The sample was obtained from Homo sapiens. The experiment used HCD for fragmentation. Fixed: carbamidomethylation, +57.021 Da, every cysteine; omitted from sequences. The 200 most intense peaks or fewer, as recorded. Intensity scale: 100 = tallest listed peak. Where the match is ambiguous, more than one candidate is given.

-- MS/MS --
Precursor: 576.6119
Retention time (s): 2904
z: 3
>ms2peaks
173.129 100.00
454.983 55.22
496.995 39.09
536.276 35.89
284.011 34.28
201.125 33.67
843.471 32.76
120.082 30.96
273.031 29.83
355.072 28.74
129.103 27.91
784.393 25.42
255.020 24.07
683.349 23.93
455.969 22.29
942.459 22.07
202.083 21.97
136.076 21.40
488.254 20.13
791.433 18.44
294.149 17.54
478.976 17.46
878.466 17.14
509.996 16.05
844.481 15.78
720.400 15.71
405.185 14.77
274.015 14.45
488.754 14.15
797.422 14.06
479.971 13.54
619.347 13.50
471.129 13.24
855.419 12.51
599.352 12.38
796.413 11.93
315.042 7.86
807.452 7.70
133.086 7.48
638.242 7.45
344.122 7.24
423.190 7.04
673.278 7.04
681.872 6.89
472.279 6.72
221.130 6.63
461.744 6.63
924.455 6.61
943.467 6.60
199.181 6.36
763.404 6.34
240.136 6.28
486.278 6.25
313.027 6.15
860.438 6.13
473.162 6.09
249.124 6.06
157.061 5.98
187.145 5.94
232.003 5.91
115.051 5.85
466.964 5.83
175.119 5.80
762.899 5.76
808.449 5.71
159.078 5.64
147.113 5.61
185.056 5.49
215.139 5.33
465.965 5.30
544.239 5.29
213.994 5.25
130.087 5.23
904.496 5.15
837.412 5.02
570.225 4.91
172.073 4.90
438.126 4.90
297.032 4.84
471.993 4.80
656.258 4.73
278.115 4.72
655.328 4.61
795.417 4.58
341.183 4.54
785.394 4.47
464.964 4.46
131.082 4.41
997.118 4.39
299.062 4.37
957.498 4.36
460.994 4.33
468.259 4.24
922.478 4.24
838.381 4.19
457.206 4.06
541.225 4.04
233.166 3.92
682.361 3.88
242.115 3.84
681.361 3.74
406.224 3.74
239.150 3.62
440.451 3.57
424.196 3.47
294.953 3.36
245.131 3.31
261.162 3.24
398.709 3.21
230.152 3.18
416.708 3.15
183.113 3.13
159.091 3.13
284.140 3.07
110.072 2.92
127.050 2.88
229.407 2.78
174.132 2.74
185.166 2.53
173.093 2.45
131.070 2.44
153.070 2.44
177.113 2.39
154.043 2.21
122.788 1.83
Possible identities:
1. SLGGNDELSATFLEM[Oxidation]K, probability 0.99
PTMs: oxidation on M15 | Formula: C73H118N18O28S | Theoretical neutral mass: 1726.8084 Da | Mass error: +3.2 ppm | Bond coverage: 11 of 15 | Precursor neutral mass: 1726.814 Da | Order not shown by the fragments: S1-L2, G3-D6
Interpreted peaks: immonium F at 120.082; y1-H2O at 129.103; y1-NH3 at 130.087; y1 at 147.113; a2 at 173.129; a2 isotope at 174.132; b2-H2O at 183.113; b2 at 201.125; a3 at 230.152; b3-H2O at 240.136; y2 at 294.149; internal GGND at 344.122; y3-H2O at 405.185; y3 at 423.190; y3 isotope at 424.196; y4-CH4SO at 472.279; y4 at 536.276; b6 at 544.239; y5-CH4SO at 619.347; b7-NH3 at 656.258; b7 at 673.278; y5 at 683.349; y6 at 784.393; y6 isotope at 785.394; y7-CH4SO at 791.433; y7-H2O at 837.412; y7 at 855.419; y8-CH4SO at 878.466; y8-H2O at 924.455; y8 at 942.459; y8 isotope at 943.467